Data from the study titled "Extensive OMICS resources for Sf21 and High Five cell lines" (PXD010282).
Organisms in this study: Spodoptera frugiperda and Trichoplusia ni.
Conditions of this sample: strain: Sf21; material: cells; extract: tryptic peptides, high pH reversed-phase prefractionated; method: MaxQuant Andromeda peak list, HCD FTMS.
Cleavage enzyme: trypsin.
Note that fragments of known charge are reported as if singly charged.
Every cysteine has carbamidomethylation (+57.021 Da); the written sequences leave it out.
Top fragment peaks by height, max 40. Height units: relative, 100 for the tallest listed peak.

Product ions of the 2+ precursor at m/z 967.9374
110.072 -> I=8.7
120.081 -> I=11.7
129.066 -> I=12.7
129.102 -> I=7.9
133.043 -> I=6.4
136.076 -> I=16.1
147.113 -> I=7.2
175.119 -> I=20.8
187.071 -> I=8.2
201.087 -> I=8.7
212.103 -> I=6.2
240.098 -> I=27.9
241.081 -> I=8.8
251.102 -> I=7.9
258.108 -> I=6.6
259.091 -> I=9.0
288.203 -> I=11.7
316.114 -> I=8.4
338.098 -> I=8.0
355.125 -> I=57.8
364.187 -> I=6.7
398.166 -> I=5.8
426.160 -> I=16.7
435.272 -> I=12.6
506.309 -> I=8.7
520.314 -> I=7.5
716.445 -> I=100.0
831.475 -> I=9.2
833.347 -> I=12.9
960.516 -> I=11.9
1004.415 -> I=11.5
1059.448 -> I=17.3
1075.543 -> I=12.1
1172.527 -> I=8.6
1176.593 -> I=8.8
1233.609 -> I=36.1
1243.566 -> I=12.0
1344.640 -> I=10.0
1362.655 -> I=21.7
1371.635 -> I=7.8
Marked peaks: y1 = 175.12, y2 = 288.20, y3 = 435.27, y4 = 506.31, y6 = 716.45, y7 = 831.48, y8 = 960.52, y9 = 1075.54, y10 = 1176.59, y11 = 1233.61, y12 = 1362.66, b2 = 258.11, y12-H2O = 1344.64, b2-H2O = 240.10, b2-NH3 = 241.08, b3-H2O = 355.13, b4-H2O = 426.16, int(DA) = 187.07, int(AE) = 201.09, int(EE) = 259.09, int(DAE) = 316.11, Imm-F = 120.08
Proposed sequence: EQDAEEGTDEDPLAFLR
Probability: 99%
Modifications: none; Monoisotopic mass: 1933.8541 Da; Mass error: +3.2 ppm; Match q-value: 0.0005; Taxon: Spodoptera frugiperda; Precursor neutral mass: 1933.860 Da; Peptide ends: one end was not made by the enzyme